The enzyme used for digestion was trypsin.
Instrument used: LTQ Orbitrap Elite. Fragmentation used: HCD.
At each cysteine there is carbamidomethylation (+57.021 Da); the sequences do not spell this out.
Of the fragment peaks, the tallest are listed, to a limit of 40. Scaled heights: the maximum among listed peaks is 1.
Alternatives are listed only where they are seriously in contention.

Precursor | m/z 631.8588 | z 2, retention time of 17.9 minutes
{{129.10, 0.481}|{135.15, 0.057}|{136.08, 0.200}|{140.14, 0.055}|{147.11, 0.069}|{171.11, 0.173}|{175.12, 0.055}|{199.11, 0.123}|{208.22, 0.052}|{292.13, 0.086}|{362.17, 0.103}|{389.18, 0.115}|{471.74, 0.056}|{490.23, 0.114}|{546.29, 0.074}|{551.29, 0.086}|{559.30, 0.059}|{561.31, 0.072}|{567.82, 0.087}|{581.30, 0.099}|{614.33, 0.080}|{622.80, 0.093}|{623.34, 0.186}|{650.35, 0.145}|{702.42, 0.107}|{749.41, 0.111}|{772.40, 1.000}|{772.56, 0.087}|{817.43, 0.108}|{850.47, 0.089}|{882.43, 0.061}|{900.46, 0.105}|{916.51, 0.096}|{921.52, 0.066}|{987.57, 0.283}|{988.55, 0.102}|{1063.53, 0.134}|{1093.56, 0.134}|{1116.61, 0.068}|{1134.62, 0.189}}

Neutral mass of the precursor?
1261.703 Da = 2 × (m/z − 1.00728).

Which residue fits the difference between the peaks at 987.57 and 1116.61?
The gap equals 129.04 and corresponds to glutamate (E), which has a residue mass of 129.04.

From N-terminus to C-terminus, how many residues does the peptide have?
The peptide is 11 residues long.

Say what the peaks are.
147.11 y1 | 702.42 y6 | 916.51 y8 | 1134.62 y10 | 567.82 y10 2+ | 561.31 b5 | 987.57 b9 | 1116.61 b10 | 129.10 y1-H2O | 559.30 y10-NH3 2+ | 623.34 prec-NH3 2+

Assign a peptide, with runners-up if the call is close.
KFAVDQGKLEK
Confidence: 99%

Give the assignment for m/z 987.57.
Ion b9 is the peak at m/z 987.57: the first 9 residues (KFAVDQGKL), charge 1+.

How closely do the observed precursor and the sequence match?
We calculate m/z 631.8588, so the error is 0.0 ppm.